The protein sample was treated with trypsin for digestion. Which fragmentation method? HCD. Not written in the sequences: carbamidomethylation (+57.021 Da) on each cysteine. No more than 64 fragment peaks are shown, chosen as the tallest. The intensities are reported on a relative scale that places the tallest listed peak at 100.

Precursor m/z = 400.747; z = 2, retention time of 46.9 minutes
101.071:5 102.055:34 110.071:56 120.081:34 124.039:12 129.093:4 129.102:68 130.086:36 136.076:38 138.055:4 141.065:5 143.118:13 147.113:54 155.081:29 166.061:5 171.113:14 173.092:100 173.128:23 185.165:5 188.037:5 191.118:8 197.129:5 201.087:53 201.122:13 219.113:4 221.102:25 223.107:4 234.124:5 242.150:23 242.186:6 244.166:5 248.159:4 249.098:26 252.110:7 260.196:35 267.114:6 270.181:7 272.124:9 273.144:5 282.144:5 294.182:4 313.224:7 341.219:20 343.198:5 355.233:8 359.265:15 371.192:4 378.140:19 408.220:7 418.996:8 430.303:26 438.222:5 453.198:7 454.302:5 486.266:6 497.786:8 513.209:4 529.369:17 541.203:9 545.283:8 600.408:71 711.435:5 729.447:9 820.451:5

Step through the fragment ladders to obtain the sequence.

The uncharged mass of the precursor at m/z 400.747 (2+) is 799.479 Da.

y ladder, read from the C-terminal end, beginning with water plus a proton (19.018):
y1 147.113: +128.095 = K
y2 260.196: +113.083 = L/I
y3 359.265: +99.069 = V
y4 430.303: +71.038 = A
y5 529.369: +99.066 = V
y6 600.408: +71.039 = A
y7 729.447: +129.039 = E
How far from the last y ion to MH+? 71.04 = A

b ladder, read from the N-terminal end, beginning with a proton (1.007):
b2 201.087: +200.080 = tentatively A + E, order unknown
b3 272.124: +71.037 = A
b4 371.192: +99.068 = V

Peptide matched to the spectrum: AEAVAVLK, computed mass 799.480 Da. Note that the steps do not separate L from I.

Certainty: very high, 99%
Interpreted peaks:
- y1, 147.113
- y2, 260.196
- y3, 359.265
- y4, 430.303
- y5, 529.369
- y6, 600.408
- y7, 729.447
- b2, 201.087
- b3, 272.124
- b4, 371.192
- y1-H2O, 129.102
- y1-NH3, 130.086
- y2-H2O, 242.186
- y7-H2O, 711.435
- a2, 173.092
- a4, 343.198
- internal AV-CO, 143.118
- internal AV, 171.113
- internal AVA, 242.150
- internal VAV, 270.181
- internal AVAV, 341.219
- imm. E, 102.055